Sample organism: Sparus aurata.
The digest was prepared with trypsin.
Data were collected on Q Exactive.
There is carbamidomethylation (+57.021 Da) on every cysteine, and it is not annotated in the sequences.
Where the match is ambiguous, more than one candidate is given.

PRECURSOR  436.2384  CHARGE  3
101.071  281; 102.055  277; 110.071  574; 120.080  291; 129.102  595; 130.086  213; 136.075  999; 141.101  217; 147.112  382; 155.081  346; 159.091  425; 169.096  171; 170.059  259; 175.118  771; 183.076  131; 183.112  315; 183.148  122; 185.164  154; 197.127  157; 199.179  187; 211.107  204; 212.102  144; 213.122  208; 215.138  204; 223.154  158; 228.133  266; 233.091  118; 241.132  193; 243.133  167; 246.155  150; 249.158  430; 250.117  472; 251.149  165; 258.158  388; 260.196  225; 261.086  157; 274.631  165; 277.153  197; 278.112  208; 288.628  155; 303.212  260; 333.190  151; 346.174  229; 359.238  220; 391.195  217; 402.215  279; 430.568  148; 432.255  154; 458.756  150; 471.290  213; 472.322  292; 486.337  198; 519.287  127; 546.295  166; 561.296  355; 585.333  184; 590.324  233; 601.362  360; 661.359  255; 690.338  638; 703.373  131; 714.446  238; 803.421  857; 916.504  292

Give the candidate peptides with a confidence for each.
LNYLLEEEKR (0.99)

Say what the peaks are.
102.055 → immonium E
136.075 → immonium Y
175.118 → y1
211.107 → b2-NH3
228.133 → b2
303.212 → y2
391.195 → b3
402.215 → y6(2+)
432.255 → y3
458.756 → y7(2+)
561.296 → y4
690.338 → y5
803.421 → y6
916.504 → y7

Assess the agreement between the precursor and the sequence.
The expected m/z is 436.2382, making the error +0.4 ppm.

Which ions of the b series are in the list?
b2 and b3.

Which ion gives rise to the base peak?
It is immonium Y at m/z 136.075: the immonium ion of tyrosine.

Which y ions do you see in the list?
y1, y2, y3, y4, y5, y6 and y7.